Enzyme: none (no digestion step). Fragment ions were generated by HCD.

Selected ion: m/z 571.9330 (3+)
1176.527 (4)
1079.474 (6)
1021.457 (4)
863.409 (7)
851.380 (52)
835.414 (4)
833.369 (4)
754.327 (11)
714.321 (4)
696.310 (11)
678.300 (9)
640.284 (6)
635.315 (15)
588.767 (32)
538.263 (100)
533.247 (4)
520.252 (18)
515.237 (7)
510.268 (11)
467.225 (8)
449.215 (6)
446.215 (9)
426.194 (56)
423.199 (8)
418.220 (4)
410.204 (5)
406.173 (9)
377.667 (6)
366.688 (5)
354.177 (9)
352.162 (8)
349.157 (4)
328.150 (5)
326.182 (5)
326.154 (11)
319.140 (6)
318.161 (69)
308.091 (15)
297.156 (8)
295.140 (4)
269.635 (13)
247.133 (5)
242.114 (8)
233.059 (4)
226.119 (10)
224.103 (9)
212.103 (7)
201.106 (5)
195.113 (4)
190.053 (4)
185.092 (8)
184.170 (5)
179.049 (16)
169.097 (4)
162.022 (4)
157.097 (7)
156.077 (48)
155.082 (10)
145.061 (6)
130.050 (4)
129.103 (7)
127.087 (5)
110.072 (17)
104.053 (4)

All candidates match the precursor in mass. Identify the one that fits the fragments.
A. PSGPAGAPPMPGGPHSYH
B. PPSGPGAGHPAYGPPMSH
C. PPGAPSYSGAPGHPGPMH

The answer is A. b and y ions matched: 19 for A, 2 for B and 5 for C.

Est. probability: 99%
Annotated peaks:
ion	m/z
y1	156.077
y2	319.140
y3	406.173
y5	640.284
y6++	349.157
y7	754.327
y7++	377.667
y8	851.380
y8++	426.194
y10	1079.474
y11	1176.527
y11++	588.767
b2	185.092
b3	242.114
b5	410.204
b6	467.225
b7	538.263
b8	635.315
b10	863.409
y8-H2O	833.369
b3-H2O	224.103
b6-H2O	449.215
b7-H2O	520.252
a2	157.097
a7	510.268
a10	835.414
int(GP-CO)	127.087
int(SG)	145.061
int(GP)	155.082
int(PA)	169.097
int(PP)	195.113
int(PGG)	212.103
int(GPA)	226.119
int(PAGA)	297.156
int(PPM)	326.154
int(PGGPH)	446.215
int(PGGPHS)	533.247
immonium M	104.053
immonium H	110.072